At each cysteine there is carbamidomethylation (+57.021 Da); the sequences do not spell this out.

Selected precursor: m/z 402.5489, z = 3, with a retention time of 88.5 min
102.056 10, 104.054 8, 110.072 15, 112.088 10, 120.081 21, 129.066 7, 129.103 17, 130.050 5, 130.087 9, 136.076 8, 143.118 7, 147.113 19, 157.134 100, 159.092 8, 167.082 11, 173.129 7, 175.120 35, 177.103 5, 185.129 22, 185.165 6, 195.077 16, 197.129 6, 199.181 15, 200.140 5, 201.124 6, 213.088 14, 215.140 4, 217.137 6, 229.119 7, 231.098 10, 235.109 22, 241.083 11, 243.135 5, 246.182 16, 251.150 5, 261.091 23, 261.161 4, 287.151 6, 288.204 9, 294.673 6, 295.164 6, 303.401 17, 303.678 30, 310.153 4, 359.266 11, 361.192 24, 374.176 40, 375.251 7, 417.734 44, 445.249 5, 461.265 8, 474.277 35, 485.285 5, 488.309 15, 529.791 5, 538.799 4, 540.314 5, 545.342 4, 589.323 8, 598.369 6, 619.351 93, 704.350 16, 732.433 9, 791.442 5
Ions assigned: 175.12 -> y1 +R | 303.68 -> y4(2+) +QFR | 361.19 -> y5(2+) +D | 417.73 -> y6(2+) +L | 474.28 -> y7(2+) +L | 538.80 -> y8(2+) +E | 461.27 -> y3-17 | 589.32 -> y4-17 | 295.16 -> y4-17(2+) | 704.35 -> y5-17 | 529.79 -> y8-18(2+) | 241.08 -> b2-18 | 102.06 -> a1 | 231.10 -> a2 | 112.09 -> Imm-R-17 | 120.08 -> Imm-F
What it could be:
1) EELLDQFRR, 99%
PTMs: none; Monoisotopic mass: 1204.6200 Da; Precursor error: +4.0 ppm; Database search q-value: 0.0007; Taxon: Drosophila melanogaster; Measured neutral mass: 1204.625 Da; Order not shown by the fragments: Q6-R8

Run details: Sample origin: Drosophila melanogaster. Enzymatic digestion was performed using trypsin. The fragmentation method was HCD.